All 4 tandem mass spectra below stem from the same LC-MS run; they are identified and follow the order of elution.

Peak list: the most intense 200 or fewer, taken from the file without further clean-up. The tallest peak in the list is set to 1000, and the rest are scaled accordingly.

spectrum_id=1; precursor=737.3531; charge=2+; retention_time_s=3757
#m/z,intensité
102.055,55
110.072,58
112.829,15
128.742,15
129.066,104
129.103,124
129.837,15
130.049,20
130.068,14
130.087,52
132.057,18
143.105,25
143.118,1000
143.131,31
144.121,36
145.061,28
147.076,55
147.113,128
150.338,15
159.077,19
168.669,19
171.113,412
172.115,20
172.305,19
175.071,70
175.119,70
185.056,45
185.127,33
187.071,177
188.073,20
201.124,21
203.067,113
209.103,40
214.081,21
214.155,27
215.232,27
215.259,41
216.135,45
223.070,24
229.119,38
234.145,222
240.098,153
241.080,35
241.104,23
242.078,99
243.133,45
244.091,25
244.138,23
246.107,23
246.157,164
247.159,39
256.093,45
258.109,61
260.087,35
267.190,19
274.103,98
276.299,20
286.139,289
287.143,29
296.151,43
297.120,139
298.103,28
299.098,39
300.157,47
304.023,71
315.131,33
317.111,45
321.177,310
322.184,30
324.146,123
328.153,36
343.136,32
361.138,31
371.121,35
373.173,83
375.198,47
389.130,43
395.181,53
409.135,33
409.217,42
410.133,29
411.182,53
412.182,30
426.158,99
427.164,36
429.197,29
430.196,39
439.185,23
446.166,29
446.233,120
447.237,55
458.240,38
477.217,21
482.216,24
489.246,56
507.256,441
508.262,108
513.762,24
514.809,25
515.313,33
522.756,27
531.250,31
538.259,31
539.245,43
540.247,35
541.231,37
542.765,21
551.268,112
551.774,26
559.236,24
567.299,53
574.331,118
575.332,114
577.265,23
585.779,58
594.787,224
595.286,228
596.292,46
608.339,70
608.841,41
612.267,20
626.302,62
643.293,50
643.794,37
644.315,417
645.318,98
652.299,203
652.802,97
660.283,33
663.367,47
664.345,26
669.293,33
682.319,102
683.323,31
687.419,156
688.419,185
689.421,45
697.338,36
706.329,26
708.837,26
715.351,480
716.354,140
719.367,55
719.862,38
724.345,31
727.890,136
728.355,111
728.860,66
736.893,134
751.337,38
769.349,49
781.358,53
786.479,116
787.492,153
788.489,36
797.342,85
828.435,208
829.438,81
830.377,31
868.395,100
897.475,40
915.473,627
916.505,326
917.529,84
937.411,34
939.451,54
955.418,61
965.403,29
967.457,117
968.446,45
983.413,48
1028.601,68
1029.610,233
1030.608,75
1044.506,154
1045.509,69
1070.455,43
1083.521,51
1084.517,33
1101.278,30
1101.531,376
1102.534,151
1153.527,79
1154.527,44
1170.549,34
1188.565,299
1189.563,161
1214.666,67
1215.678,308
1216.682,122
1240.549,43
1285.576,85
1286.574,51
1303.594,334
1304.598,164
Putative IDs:
1. GLDSGESLAHWSSK | 99%
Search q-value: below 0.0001; Order taken from the database: none
Annotation: 102.055 [imm(E)], 110.072 [imm(H)], 129.103 [y1-H2O], 130.087 [y1-NH3], 143.118 [a2], 144.121 [a2 iso1], 145.061 [int. SG], 147.076 [int. SS-CO], 147.113 [y1], 159.077 [int. GE-CO], 171.113 [b2], 172.115 [b2 iso1], 175.071 [int. SS], 185.056 [int. DS-H2O], 185.127 [int. LA], 187.071 [int. GE], 188.073 [int. GE iso1], 201.124 [int. SL], 203.067 [int. DS], 209.103 [int. AH], 216.135 [y2-H2O], 229.119 [int. LD], 234.145 [y2], 242.078 [int. DSG-H2O], 256.093 [int. SGE-H2O], 260.087 [int. DSG], 274.103 [int. SGE], 286.139 [b3], 287.143 [b3 iso1], 296.151 [int. HW-CO], 321.177 [y3], 322.184 [y3 iso1], 324.146 [int. HW], 361.138 [int. SGES], 373.173 [b4], 389.130 [int. DSGE], 395.181 [int. AHW], 409.217 [int. SLAH], 430.196 [b5], 458.240 [y8 2+], 482.216 [int. AHWS], 489.246 [y4-H2O], 507.256 [y4], 508.262 [y4 iso1], 522.756 [y9 2+], 541.231 [b6-H2O], 551.268 [y10 2+], 551.774 [y10 2+ iso1], 559.236 [b6], 577.265 [b11 2+], 585.779 [y11-H2O 2+], 594.787 [y11 2+], 595.286 [y11 2+ iso1], 626.302 [y5-H2O], 643.293 [y12-H2O 2+], 643.794 [y12-H2O 2+ iso1], 644.315 [y5], 645.318 [y5 iso1], 652.299 [y12 2+], 652.802 [y12 2+ iso1], 697.338 [y6-H2O], 708.837 [y13 2+], 715.351 [y6], 716.354 [y6 iso1], 828.435 [y7], 829.438 [y7 iso1], 915.473 [y8], 939.451 [a10], 967.457 [b10], 1044.506 [y9], 1045.509 [y9 iso1], 1083.521 [y10-H2O], 1084.517 [y10-H2O iso1], 1101.531 [y10], 1102.534 [y10 iso1], 1153.527 [b11], 1154.527 [b11 iso1], 1170.549 [y11-H2O], 1188.565 [y11], 1189.563 [y11 iso1], 1240.549 [b12], 1285.576 [y12-H2O], 1286.574 [y12-H2O iso1], 1303.594 [y12], 1304.598 [y12 iso1]

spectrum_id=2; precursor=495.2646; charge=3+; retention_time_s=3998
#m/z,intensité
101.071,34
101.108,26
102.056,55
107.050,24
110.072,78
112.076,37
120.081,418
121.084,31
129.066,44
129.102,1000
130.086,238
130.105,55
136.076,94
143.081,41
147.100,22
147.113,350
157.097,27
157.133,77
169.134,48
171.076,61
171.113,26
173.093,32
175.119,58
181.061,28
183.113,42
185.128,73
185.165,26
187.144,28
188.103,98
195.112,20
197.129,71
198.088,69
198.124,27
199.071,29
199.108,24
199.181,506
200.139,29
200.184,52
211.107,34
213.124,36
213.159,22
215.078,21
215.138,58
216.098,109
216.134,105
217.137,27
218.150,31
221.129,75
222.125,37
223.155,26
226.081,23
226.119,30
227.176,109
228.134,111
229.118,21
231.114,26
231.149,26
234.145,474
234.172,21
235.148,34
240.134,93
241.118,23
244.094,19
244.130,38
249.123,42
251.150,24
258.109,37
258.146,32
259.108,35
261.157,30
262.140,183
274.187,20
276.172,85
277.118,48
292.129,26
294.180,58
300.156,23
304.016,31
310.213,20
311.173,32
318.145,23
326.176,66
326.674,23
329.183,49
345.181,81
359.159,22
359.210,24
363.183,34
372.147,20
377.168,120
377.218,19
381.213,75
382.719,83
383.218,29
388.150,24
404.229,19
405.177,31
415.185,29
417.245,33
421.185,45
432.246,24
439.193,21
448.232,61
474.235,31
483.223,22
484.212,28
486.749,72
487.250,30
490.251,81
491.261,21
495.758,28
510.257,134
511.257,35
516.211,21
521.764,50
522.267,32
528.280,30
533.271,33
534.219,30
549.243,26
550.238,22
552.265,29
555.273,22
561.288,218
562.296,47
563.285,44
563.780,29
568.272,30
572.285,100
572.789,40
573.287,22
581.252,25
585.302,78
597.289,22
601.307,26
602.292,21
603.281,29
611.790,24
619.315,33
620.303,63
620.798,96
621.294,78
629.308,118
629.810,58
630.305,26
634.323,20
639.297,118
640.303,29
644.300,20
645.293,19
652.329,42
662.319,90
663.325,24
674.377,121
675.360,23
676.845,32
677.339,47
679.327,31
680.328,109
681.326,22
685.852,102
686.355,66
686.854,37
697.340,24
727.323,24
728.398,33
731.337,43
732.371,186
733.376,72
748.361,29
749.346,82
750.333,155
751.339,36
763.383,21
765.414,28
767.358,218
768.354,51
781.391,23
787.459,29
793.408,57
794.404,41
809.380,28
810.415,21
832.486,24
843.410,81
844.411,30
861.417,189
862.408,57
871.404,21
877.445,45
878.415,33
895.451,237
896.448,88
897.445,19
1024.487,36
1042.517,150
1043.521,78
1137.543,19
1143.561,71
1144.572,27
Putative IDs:
1. ILNTFKQEFESK | 99%
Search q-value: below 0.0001; Order taken from the database: none
Annotation: 101.071 [imm(Q)], 101.108 [imm(K)], 102.056 [imm(E)], 120.081 [imm(F)], 121.084 [imm(F) iso1], 129.102 [y1-H2O], 130.086 [y1-NH3], 130.105 [y1-H2O iso1], 147.113 [y1], 173.093 [y3-H2O 2+], 188.103 [int. NT-CO], 198.088 [int. NT-H2O], 199.181 [a2], 200.139 [int. LN-CO], 200.184 [a2 iso1], 216.098 [int. NT], 216.134 [y2-H2O], 217.137 [y2-H2O iso1], 221.129 [int. TF-CO], 227.176 [b2], 228.134 [int. LN], 231.114 [int. TF-H2O], 234.145 [y2], 235.148 [y2 iso1], 249.123 [int. TF], 258.109 [int. QE], 259.108 [int. EF-H2O], 276.172 [int. FK], 277.118 [int. EF], 311.173 [int. LNT-H2O], 329.183 [int. LNT], 345.181 [y3-H2O], 359.210 [int. TFK-H2O], 363.183 [y3], 377.218 [int. TFK], 404.229 [int. FKQ], 405.177 [int. QEF], 448.232 [y7 2+], 491.261 [int. NTFK], 510.257 [y4], 511.257 [y4 iso1], 521.764 [y8 2+], 522.267 [y8 2+ iso1], 533.271 [int. FKQE], 534.219 [int. QEFE], 563.285 [y9-H2O 2+], 572.285 [y9 2+], 572.789 [y9 2+ iso1], 573.287 [y9 2+ iso2], 620.303 [y10-H2O 2+], 620.798 [y10-NH3 2+], 621.294 [y10-NH3 2+ iso1], 629.308 [y10 2+], 629.810 [y10 2+ iso1], 639.297 [y5], 640.303 [y5 iso1], 676.845 [y11-H2O 2+], 677.339 [y11-NH3 2+], 685.852 [y11 2+], 686.355 [y11 2+ iso1], 686.854 [y11 2+ iso2], 749.346 [y6-H2O], 750.333 [y6-NH3], 751.339 [y6-NH3 iso1], 767.358 [y6], 877.445 [y7-H2O], 895.451 [y7], 896.448 [y7 iso1], 897.445 [y7 iso2], 1042.517 [y8], 1043.521 [y8 iso1], 1143.561 [y9], 1144.572 [y9 iso1]

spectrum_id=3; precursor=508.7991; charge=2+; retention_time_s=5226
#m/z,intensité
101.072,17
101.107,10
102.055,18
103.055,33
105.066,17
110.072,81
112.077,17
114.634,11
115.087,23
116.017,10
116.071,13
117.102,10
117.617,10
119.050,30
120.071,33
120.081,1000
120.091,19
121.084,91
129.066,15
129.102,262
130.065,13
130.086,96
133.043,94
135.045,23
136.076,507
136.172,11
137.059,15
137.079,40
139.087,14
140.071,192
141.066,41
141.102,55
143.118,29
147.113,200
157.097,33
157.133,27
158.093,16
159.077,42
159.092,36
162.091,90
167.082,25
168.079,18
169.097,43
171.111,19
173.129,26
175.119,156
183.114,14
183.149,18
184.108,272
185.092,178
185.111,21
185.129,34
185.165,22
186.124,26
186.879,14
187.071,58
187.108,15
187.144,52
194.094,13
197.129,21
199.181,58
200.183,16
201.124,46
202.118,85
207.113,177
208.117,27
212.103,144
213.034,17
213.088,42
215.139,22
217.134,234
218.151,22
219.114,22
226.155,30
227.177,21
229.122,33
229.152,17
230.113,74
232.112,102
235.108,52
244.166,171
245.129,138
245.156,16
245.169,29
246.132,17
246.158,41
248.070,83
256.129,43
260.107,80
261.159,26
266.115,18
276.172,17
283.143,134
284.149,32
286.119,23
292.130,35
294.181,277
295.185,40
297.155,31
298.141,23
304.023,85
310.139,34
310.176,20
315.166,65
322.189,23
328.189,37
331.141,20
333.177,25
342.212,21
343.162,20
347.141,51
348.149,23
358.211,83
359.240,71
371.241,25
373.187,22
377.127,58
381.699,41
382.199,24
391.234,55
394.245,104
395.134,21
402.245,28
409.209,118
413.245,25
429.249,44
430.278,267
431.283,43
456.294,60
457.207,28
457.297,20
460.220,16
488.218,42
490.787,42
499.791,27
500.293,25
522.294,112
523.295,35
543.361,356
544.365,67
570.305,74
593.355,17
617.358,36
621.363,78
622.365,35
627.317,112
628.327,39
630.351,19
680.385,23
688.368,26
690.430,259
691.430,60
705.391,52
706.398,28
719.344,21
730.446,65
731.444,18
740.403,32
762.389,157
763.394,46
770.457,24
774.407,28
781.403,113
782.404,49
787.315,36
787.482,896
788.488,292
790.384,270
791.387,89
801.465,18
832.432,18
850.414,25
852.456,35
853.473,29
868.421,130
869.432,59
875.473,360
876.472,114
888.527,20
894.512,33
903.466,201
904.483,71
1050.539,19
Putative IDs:
1. QTPFLALAR | 99%
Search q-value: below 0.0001; Order taken from the database: none
Annotation: 101.072 [a1], 120.081 [imm(F)], 121.084 [imm(F) iso1], 158.093 [y1-NH3], 175.119 [y1], 202.118 [a2], 212.103 [b2-H2O], 213.088 [b2-NH3], 230.113 [b2], 246.158 [y2], 310.139 [b3-NH3], 342.212 [y3-NH3], 358.211 [int. PFL], 359.240 [y3], 394.245 [y7 2+], 429.249 [int. PFLA], 430.278 [y4], 431.283 [y4 iso1], 457.207 [b4-NH3], 499.791 [parent-H2O 2+], 500.293 [parent-H2O 2+ iso1], 543.361 [y5], 544.365 [y5 iso1], 690.430 [y6], 691.430 [y6 iso1], 770.457 [y7-NH3], 787.482 [y7], 788.488 [y7 iso1], 888.527 [y8]
Apparently also in the isolation window: FSC(+57.02)VLDFK, charge 2, m/z 508.25; its peaks: 147.113 [y1], 235.108 [b2], 294.181 [y2], 409.209 [y3], 522.294 [y4], 621.363 [y5], 868.421 [y7]

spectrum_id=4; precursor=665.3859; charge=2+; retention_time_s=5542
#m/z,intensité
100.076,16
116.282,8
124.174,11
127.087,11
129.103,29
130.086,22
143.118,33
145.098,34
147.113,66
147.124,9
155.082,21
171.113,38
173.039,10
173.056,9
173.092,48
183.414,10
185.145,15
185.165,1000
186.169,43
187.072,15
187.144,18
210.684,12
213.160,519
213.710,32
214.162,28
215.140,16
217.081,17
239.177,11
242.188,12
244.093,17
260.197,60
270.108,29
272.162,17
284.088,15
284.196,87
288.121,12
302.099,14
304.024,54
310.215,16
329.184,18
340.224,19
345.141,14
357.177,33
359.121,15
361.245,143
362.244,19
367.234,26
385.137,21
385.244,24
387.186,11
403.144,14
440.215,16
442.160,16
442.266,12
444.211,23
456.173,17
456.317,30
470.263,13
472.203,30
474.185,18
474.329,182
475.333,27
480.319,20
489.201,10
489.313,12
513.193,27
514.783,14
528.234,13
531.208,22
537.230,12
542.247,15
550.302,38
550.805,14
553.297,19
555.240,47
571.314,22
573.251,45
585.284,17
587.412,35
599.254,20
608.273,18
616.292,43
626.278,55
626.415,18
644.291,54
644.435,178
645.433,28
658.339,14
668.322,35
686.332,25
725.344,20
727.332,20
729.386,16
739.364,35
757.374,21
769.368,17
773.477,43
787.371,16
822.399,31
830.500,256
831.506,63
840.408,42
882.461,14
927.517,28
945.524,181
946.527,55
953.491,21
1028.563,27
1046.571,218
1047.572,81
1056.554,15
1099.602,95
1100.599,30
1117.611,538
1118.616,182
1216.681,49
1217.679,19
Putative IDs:
1. IVATDGEGILTLK | 99%
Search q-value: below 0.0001; Order taken from the database: none
Annotation: 129.103 [y1-H2O], 130.086 [y1-NH3], 143.118 [int. VA-CO], 145.098 [int. AT-CO], 147.113 [y1], 155.082 [int. AT-H2O], 171.113 [int. VA], 173.056 [int. DG], 173.092 [int. AT], 185.165 [a2], 186.169 [a2 iso1], 187.072 [int. GE], 187.144 [int. LT-CO], 213.160 [b2], 214.162 [b2 iso1], 215.140 [int. LT], 217.081 [int. TD], 242.188 [y2-H2O], 244.093 [int. GEG], 260.197 [y2], 270.108 [int. ATD-H2O], 272.162 [int. VAT], 284.088 [int. DGE-H2O], 284.196 [b3], 288.121 [int. ATD], 302.099 [int. DGE], 345.141 [int. ATDG], 357.177 [int. GEGI], 359.121 [int. DGEG], 361.245 [y3], 367.234 [b4-H2O], 385.244 [b4], 387.186 [int. VATD], 403.144 [int. TDGE], 456.317 [y4-H2O], 474.329 [y4], 475.333 [y4 iso1], 514.783 [y10-H2O 2+], 550.302 [y11-H2O 2+], 550.805 [y11-H2O 2+ iso1], 587.412 [y5], 644.435 [y6], 645.433 [y6 iso1], 658.339 [a7], 668.322 [b7-H2O], 686.332 [b7], 725.344 [b8-H2O], 773.477 [y7], 830.500 [y8], 831.506 [y8 iso1], 927.517 [y9-H2O], 945.524 [y9], 946.527 [y9 iso1], 1028.563 [y10-H2O], 1046.571 [y10], 1047.572 [y10 iso1], 1099.602 [y11-H2O], 1100.599 [y11-H2O iso1], 1117.611 [y11], 1118.616 [y11 iso1], 1216.681 [y12], 1217.679 [y12 iso1]

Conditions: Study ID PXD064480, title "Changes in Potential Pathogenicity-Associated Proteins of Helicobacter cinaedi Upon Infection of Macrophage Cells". The biological material was derived from Helicobacter cinaedi CCUG 18818 = ATCC BAA-847. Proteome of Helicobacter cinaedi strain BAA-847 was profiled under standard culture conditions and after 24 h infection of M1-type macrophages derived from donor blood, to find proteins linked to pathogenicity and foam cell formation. Sample details: strain: ATCC BAA-847. For digestion, trypsin was used. The instrument was Q Exactive HF.